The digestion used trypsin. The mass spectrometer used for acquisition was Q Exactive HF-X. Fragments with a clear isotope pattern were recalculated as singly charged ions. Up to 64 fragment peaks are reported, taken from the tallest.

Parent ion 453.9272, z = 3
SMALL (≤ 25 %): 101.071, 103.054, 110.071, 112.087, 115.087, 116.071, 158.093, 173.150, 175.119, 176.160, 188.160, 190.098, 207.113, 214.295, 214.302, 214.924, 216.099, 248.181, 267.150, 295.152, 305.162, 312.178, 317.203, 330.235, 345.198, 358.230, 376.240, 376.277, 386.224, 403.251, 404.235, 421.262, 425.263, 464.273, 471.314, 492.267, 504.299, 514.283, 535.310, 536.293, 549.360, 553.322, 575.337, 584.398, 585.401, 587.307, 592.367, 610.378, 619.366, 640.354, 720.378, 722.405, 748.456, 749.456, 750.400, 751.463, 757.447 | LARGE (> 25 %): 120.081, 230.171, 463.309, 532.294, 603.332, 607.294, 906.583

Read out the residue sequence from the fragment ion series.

The neutral mass of the precursor (m/z 453.9272, 3+) is 1358.760 Da.

In the y series, reading runs from the C-terminus and begins at water plus a proton (19.018):
y1 376.277: +357.259 = K(+229.16)
y2 463.309: +87.032 = S
y3 610.378: +147.069 = F
y4 757.447: +147.069 = F
Last y ion to MH+: 602.32 = an unassigned stretch

b series, N-terminal residue first, counted from a proton (1.007):
b1 317.203: +316.196 = S with the terminal +229.16
b2 404.235: +87.032 = S
b3 532.294: +128.059 = Q
b4 603.332: +71.038 = A
b5 750.400: +147.068 = F
Difference between MH+ less water and the last b ion: 591.36 = an unassigned stretch

Result: (tmt)-SSQAFFSK(tmt), 1358.760 Da (calculated).

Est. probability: 99%
Peak labels: imm(Q) = 101.071, imm(F) = 120.081, int. SQ = 216.099, intact tag = 230.171, b1 = 317.203, a2 = 376.240, y1 = 376.277, b2-H2O = 386.224, b2 = 404.235, y2 = 463.309, a3 = 504.299, b3-H2O = 514.283, b3 = 532.294, a4 = 575.337, y3-H2O = 592.367, b4 = 603.332, y3 = 610.378, a5 = 722.405, b5 = 750.400, y4 = 757.447